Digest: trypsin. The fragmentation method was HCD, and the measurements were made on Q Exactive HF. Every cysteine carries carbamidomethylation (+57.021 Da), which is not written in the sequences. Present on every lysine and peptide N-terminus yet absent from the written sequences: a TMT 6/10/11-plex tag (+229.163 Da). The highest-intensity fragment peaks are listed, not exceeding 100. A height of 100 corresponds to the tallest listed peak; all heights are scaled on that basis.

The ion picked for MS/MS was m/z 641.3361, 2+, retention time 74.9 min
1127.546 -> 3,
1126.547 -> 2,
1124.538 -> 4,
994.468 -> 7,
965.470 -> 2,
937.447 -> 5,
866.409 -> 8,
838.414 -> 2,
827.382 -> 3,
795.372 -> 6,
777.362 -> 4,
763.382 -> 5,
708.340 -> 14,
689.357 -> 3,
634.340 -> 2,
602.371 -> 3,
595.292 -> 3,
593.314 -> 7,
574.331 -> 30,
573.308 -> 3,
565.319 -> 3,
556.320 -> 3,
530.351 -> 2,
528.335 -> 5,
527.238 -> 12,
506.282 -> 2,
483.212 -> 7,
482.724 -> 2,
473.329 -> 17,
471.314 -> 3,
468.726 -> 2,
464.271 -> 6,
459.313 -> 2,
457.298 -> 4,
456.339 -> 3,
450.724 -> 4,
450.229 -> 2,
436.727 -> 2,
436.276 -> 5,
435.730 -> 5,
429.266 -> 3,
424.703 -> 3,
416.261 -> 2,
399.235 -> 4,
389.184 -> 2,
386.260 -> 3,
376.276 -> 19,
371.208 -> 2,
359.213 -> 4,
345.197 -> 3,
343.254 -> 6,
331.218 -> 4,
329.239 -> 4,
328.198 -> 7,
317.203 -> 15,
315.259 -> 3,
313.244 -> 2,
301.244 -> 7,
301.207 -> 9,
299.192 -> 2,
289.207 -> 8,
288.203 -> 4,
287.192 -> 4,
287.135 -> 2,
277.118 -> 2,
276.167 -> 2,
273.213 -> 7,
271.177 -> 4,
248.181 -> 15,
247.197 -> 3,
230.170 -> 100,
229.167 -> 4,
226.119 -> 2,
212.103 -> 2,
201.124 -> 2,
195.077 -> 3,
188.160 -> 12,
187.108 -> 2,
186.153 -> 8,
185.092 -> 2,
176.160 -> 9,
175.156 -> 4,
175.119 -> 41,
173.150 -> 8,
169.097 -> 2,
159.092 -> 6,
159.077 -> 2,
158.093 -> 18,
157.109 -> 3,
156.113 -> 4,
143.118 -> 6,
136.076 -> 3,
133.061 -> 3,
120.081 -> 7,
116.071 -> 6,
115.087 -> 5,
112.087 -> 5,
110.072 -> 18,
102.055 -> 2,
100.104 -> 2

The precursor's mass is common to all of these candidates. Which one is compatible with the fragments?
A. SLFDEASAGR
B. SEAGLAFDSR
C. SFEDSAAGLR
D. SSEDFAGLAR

C
Matched b and y ions: 3 for A, 4 for B, 14 for C and 6 for D.

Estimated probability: 0.99
Peak assignments:
230.170	whole tag
175.119	y1
574.331	y6
158.093	y1-NH3
317.203	b1
708.340	b4
289.207	a1
866.409	b6
994.468	b8
120.081	immonium F
328.198	y3-NH3
593.314	b3
464.271	b2
795.372	b5
436.276	a2
112.087	immonium R-NH3
937.447	b7
777.362	b5-H2O
399.235	y4-NH3
271.177	y2-NH3
288.203	y2
157.109	y1-H2O
689.357	y7
565.319	a3
556.320	y6-H2O
287.135	SAAG internal
838.414	a6
965.470	y9
416.261	y4
102.055	immonium E